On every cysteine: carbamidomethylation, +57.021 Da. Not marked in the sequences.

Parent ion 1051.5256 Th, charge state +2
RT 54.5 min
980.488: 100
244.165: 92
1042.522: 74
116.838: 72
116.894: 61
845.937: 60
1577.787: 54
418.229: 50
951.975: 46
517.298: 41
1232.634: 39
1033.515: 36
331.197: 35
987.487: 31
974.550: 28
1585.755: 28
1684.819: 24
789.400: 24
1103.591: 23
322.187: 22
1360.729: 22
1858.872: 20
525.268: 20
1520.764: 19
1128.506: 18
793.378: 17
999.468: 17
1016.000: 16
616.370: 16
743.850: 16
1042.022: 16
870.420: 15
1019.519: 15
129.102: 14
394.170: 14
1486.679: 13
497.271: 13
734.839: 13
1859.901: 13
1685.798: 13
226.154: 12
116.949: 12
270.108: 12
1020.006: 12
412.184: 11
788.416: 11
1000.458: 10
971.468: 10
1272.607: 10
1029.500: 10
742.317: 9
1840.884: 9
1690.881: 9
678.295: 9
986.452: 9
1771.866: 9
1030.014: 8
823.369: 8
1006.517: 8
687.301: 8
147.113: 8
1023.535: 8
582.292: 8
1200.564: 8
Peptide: AAGPDLGCKEEGSTLVVSSPK - very high
Theoretical neutral mass: 2101.0361 Da
Error: +0.2 ppm
Backbone bonds with an ion: 17 of 20
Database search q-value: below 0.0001
Assignments:
980.488: 100 = y19++
244.165: 92 = y2
1042.522: 74 = parent-H2O++
116.838: 72 = ?
116.894: 61 = ?
845.937: 60 = y16++
1577.787: 54 = y15
418.229: 50 = y4
951.975: 46 = y18++
517.298: 41 = y5
1232.634: 39 = y12
1033.515: 36 = ?
331.197: 35 = y3
987.487: 31 = ?
974.550: 28 = y10
1585.755: 28 = b16
1684.819: 24 = b17
789.400: 24 = y15++
1103.591: 23 = y11
322.187: 22 = ?
1360.729: 22 = y13
1858.872: 20 = b19
525.268: 20 = b6
1520.764: 19 = y14
1128.506: 18 = b11
793.378: 17 = b16++
999.468: 17 = b10
1016.000: 16 = y20++
616.370: 16 = y6
743.850: 16 = b15++
1042.022: 16 = ?
870.420: 15 = b9
1019.519: 15 = ?
129.102: 14 = y1-H2O
394.170: 14 = b5-H2O
1486.679: 13 = b15
497.271: 13 = a6
734.839: 13 = b15-H2O++
1859.901: 13 = ?
1685.798: 13 = ?
226.154: 12 = y2-H2O
116.949: 12 = ?
270.108: 12 = internal-GPD
1020.006: 12 = ?
412.184: 11 = b5
788.416: 11 = ?
1000.458: 10 = ?
971.468: 10 = y19-H2O++
1272.607: 10 = ?
1029.500: 10 = ?
742.317: 9 = b8
1840.884: 9 = b19-H2O
1690.881: 9 = y16
678.295: 9 = b14-H2O++
986.452: 9 = ?
1771.866: 9 = b18
1030.014: 8 = ?
823.369: 8 = ?
1006.517: 8 = ?
687.301: 8 = b14++
147.113: 8 = y1
1023.535: 8 = ?
582.292: 8 = b7
1200.564: 8 = ?

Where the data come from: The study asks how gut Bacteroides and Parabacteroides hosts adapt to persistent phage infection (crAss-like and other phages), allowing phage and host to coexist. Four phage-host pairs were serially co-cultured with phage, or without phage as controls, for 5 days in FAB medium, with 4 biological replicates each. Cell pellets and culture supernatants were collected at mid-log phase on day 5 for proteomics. Proteins were proteolysed with trypsin. Mass spectrometer: Orbitrap Exploris 480. Fragmentation method: HCD.